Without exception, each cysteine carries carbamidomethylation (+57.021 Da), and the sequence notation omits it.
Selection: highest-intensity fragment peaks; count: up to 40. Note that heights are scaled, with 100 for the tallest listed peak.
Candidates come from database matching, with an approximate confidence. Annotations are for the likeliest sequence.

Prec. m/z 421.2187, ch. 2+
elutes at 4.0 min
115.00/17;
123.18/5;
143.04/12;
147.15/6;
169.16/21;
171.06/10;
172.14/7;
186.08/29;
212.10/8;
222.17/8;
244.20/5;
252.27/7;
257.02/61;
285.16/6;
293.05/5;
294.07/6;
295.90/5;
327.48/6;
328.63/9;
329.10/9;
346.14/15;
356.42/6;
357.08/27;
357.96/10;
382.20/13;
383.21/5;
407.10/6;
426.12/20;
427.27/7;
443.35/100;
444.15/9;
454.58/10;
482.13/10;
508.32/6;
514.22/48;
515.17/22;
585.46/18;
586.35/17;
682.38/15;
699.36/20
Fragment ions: y3+ +NGR 346.14; y4+ +P 443.35; y4++ 222.17; y5+ +A 514.22; y6+ +A 585.46; y6++ 293.05; y7+ +N 699.36; b2+ +AA 143.04; b3+ +N 257.02; y3-NH3+ 329.10; y4-NH3+ 426.12; y7-NH3+ 682.38; b5-NH3+ 382.20; a2+ 115.00; b5-NH3+ M+1 383.21; y4-NH3+ M+1 427.27; y5+ M+1 515.17
Call: AANAAPNGR
Reliability: confident, 99%
Mods: none
Molecular formula: C33H56N14O12
Calculated mass: 840.4202 Da
Error: +3.1 ppm
Share of listed intensity explained: 63%
Bond coverage: 5 of 8
Protein match: Uncharacterized protein (Nmar_1547, A9A4Y9)
Organism: Nitrosopumilus maritimus
Measured neutral mass: 840.423 Da

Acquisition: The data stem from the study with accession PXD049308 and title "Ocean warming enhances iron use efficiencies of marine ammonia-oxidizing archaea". Organism: Nitrosopumilus maritimus SCM1. Conditions of this sample: strain: SCM1; material: whole cells; medium: trace metal clean medium with 1 mM ammonia. Digested with trypsin. The data come from Orbitrap Fusion. Fragment masses are of low resolution, good to about 0.5 m/z.